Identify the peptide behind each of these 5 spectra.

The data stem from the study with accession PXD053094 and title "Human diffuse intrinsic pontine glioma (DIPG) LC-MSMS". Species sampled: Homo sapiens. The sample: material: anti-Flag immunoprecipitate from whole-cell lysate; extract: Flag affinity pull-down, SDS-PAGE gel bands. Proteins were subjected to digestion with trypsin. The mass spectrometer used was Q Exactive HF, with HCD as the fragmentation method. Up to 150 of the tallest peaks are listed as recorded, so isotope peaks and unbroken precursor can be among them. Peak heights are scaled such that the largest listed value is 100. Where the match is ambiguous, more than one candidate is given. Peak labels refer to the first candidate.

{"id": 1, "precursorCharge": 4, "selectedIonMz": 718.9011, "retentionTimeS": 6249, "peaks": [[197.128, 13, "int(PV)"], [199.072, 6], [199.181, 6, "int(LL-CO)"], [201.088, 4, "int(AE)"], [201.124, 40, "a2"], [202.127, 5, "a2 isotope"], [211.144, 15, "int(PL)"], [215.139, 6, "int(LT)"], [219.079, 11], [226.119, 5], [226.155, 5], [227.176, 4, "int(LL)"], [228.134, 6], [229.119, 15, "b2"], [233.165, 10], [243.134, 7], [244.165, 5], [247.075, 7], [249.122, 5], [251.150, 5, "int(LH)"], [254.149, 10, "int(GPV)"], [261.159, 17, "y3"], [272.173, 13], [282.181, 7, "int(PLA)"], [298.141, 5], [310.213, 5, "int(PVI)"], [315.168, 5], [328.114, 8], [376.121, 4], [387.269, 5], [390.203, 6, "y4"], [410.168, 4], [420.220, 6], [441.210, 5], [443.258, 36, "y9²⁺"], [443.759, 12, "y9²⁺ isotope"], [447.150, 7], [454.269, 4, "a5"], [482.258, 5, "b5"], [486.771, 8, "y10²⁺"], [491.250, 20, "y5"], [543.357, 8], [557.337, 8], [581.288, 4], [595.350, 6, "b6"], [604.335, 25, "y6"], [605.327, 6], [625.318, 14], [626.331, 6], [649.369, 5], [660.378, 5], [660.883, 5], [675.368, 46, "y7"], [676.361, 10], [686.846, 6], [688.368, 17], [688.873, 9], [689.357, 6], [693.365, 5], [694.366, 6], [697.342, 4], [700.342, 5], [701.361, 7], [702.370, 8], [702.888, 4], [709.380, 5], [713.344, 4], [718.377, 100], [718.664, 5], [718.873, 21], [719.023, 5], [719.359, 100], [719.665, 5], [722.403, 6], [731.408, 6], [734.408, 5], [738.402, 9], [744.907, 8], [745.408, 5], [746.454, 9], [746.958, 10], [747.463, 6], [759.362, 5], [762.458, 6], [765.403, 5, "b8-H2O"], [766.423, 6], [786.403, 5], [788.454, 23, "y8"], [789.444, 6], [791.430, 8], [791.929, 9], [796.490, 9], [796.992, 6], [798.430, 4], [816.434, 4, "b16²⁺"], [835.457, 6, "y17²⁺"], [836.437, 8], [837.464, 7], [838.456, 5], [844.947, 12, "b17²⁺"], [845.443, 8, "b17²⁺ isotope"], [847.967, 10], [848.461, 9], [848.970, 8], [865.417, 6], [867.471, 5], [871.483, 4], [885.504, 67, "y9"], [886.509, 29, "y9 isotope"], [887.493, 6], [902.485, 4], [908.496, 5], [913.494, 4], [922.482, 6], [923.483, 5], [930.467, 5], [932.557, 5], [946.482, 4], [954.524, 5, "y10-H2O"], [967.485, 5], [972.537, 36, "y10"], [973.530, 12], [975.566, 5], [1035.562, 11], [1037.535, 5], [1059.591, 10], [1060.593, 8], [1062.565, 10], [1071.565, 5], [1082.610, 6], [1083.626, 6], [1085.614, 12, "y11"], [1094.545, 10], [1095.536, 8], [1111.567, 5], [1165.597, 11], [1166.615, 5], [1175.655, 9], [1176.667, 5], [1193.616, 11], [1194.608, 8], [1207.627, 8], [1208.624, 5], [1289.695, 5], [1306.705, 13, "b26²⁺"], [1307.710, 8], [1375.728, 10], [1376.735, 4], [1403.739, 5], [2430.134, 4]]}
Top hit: DLGPVISTGLLHLAEDGVLSPLALTEGGK [almost certain]
Modified residues: none | Error: +5.5 ppm | Backbone bonds with an ion: 15 of 28 | Source protein: Ubiquitin carboxyl-terminal hydrolase BAP1 (BAP1, Q92560) | Precursor neutral mass: 2871.575 Da

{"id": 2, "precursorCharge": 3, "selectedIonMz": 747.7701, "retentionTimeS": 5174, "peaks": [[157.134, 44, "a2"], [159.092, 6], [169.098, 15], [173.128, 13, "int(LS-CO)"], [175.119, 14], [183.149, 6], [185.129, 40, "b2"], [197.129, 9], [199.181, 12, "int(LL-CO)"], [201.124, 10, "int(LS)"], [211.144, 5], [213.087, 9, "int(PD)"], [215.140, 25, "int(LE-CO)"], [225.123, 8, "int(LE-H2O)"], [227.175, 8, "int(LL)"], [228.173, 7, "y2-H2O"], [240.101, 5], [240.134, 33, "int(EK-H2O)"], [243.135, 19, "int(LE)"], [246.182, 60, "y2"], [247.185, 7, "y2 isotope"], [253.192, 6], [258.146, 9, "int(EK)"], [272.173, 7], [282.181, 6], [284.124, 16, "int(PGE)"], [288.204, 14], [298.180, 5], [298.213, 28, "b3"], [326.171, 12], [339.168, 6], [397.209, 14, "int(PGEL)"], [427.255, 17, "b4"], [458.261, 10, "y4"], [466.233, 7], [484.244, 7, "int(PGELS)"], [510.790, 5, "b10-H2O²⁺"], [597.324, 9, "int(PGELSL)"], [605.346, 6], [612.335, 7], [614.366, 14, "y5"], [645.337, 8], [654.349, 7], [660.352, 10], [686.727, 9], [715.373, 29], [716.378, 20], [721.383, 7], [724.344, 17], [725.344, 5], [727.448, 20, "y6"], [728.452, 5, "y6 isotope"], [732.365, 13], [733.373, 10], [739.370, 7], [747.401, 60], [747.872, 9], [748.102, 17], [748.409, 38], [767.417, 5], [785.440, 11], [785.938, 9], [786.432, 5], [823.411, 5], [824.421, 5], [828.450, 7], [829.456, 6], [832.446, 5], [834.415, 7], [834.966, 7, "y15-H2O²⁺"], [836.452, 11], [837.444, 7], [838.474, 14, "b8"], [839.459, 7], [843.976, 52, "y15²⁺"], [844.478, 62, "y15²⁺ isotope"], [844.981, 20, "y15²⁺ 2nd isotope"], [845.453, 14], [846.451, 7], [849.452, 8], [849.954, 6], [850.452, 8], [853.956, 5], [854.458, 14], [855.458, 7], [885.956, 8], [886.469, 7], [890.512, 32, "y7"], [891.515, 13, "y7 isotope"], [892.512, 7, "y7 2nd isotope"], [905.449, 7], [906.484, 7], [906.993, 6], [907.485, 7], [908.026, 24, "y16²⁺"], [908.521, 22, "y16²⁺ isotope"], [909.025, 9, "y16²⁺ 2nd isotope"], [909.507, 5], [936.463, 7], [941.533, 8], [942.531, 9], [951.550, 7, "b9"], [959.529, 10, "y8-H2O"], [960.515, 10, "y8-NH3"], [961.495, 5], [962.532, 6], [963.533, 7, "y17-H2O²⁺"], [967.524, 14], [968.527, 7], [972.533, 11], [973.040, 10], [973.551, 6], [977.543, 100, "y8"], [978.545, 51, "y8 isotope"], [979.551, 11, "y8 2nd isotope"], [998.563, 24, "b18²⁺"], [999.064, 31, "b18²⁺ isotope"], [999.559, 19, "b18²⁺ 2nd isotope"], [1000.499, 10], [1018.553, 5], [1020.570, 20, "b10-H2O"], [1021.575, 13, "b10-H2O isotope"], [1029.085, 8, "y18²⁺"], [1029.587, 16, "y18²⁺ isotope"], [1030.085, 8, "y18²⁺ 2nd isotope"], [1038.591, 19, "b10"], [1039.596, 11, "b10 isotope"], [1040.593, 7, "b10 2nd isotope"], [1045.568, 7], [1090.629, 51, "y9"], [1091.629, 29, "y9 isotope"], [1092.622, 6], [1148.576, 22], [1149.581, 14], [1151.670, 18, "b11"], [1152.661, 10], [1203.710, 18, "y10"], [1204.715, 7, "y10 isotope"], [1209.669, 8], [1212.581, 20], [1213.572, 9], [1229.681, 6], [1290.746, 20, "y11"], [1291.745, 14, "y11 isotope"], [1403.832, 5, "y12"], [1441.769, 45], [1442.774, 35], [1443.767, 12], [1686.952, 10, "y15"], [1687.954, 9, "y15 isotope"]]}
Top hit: ALLEKPGELSLLSYIRPDVK [almost certain]
Modified residues: none | Error: +4.7 ppm | Backbone bonds with an ion: 14 of 19 | Source protein: S1 RNA-binding domain-containing protein 1 (SRBD1, Q8N5C6) | Precursor neutral mass: 2240.288 Da

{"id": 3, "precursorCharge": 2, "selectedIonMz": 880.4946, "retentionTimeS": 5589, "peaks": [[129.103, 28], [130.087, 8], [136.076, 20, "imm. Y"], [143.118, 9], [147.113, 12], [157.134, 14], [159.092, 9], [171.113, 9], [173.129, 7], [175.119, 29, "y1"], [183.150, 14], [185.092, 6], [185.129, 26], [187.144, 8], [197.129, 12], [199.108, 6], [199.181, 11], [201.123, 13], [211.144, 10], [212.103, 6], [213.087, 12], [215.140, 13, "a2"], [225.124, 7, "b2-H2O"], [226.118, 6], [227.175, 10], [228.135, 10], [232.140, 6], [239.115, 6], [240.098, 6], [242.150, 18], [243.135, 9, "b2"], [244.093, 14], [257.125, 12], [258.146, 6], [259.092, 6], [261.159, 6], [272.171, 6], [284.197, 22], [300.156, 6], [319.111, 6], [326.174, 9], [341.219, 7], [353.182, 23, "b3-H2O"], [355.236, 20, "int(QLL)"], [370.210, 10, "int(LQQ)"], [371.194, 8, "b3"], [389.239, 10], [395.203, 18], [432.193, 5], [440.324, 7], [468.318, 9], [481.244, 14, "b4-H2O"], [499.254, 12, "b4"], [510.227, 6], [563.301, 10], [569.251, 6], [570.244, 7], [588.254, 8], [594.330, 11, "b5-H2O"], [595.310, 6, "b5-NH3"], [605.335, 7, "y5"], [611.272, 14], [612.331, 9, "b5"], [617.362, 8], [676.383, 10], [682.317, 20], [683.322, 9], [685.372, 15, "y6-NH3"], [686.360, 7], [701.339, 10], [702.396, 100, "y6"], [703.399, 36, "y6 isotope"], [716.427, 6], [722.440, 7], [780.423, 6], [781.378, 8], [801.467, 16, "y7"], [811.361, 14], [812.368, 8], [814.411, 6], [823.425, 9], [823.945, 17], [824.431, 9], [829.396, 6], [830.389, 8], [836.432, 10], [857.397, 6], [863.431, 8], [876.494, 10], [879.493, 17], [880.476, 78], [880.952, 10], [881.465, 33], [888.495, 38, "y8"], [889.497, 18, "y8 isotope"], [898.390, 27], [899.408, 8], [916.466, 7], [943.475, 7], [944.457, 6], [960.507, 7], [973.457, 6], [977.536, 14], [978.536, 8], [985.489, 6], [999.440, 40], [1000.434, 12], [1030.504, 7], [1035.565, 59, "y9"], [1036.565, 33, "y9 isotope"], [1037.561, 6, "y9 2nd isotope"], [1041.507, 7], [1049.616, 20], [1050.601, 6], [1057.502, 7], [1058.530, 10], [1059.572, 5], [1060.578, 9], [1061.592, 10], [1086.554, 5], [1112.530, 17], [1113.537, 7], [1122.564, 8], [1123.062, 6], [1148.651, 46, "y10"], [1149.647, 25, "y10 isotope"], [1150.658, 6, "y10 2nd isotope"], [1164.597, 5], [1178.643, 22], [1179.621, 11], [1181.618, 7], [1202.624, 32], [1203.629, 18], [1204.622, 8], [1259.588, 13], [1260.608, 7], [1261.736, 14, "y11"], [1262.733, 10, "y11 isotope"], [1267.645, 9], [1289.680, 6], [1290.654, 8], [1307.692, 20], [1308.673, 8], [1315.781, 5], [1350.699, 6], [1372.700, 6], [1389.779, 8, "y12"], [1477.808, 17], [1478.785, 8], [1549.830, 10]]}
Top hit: ELQQLLFSVPPGYLR [almost certain]
Modified residues: none | Error: +4.4 ppm | Backbone bonds with an ion: 10 of 14 | Source protein: Schlafen family member 11 (SLFN11, Q7Z7L1) | Precursor neutral mass: 1758.975 Da

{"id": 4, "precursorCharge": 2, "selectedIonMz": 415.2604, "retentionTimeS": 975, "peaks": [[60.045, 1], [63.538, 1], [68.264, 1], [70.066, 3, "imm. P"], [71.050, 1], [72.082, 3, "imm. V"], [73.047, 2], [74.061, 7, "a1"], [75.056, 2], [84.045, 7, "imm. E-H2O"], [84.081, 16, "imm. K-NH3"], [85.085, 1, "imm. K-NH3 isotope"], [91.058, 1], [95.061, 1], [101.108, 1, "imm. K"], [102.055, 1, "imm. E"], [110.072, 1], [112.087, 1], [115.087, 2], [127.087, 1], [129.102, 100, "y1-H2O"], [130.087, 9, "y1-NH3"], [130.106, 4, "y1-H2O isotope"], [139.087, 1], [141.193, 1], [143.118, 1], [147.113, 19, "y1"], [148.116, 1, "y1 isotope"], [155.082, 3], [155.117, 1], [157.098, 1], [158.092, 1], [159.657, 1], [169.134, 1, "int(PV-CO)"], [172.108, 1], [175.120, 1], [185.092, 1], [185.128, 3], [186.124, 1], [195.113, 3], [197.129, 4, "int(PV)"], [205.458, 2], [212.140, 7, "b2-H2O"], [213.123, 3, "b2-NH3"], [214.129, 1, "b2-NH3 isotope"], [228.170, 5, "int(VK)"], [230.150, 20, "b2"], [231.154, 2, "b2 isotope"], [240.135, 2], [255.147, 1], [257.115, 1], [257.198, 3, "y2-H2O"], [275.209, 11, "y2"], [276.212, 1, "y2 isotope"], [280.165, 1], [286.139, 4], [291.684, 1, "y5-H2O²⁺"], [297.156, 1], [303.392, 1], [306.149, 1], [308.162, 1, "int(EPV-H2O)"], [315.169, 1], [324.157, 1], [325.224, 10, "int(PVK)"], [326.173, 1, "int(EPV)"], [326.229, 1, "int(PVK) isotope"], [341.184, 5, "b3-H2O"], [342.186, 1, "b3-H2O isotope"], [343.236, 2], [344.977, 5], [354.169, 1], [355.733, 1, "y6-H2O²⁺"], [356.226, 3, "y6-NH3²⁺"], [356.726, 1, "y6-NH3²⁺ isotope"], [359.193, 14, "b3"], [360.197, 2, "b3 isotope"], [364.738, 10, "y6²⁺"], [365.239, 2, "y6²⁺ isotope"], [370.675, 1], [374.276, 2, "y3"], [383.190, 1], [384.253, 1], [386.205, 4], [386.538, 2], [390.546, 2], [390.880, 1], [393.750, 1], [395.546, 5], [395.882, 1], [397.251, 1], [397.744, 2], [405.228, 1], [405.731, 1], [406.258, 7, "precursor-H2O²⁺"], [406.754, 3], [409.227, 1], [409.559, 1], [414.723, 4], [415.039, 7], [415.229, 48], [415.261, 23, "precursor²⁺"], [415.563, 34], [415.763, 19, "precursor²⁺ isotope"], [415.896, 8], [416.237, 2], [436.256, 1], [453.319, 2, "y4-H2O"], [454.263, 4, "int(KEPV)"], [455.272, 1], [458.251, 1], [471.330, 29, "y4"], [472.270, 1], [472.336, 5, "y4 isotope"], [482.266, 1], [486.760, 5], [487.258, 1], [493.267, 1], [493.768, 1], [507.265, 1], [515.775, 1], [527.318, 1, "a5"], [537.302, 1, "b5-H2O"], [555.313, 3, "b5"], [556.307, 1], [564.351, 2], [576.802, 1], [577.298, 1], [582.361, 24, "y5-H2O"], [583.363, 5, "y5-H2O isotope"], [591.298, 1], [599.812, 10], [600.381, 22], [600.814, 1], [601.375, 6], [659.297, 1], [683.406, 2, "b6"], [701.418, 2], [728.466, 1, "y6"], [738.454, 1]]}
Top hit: TKEPVKK [almost certain]
Modified residues: none | Error: -0.8 ppm | Backbone bonds with an ion: 6 of 6 | Source protein: Heterogeneous nuclear ribonucleoprotein D0 (HNRNPD, Q14103) | Precursor neutral mass: 828.506 Da

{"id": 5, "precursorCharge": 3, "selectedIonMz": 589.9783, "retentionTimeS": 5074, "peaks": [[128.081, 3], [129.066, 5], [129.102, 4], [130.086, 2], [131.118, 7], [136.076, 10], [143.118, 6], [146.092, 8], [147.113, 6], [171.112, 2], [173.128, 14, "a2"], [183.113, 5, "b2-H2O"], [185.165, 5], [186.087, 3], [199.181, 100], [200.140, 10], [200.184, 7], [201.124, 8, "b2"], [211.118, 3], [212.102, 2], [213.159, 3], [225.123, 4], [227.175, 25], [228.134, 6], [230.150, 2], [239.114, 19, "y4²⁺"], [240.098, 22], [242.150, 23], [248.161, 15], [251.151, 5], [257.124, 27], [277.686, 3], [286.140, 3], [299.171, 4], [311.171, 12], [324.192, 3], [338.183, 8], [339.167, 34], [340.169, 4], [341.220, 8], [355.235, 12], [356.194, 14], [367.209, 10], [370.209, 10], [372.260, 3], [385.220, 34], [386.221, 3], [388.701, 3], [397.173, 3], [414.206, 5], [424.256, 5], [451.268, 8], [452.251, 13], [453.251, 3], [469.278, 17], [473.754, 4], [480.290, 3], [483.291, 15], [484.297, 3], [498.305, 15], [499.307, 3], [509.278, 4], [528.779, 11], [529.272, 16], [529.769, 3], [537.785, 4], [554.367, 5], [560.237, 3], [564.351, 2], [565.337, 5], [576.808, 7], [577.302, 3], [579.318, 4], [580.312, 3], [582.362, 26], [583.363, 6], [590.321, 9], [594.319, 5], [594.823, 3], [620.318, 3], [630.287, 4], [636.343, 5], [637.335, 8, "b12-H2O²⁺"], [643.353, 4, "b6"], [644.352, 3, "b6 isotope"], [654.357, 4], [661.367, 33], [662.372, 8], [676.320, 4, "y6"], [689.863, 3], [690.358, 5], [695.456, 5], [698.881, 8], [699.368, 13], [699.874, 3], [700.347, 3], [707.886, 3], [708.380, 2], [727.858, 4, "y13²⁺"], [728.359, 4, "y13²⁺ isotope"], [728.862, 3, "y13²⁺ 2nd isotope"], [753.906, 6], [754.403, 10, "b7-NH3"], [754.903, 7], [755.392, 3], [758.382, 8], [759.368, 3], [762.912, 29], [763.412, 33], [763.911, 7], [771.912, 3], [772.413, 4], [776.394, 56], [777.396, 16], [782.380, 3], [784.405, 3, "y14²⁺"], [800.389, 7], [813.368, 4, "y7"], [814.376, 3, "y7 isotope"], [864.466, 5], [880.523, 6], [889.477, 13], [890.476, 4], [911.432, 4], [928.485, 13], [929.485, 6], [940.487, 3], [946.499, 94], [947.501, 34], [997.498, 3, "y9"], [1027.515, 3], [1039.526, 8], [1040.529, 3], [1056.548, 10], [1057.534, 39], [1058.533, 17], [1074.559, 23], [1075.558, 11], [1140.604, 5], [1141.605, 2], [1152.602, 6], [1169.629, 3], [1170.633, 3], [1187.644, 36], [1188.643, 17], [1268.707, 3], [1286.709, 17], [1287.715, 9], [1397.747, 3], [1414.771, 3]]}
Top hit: SLLSEIQALHAQMNGR [highly likely]
Modified residues: none | Error: +1.9 ppm | Backbone bonds with an ion: 7 of 15 | Source protein: A-kinase anchor protein 9 (AKAP9, Q99996) | Precursor neutral mass: 1766.913 Da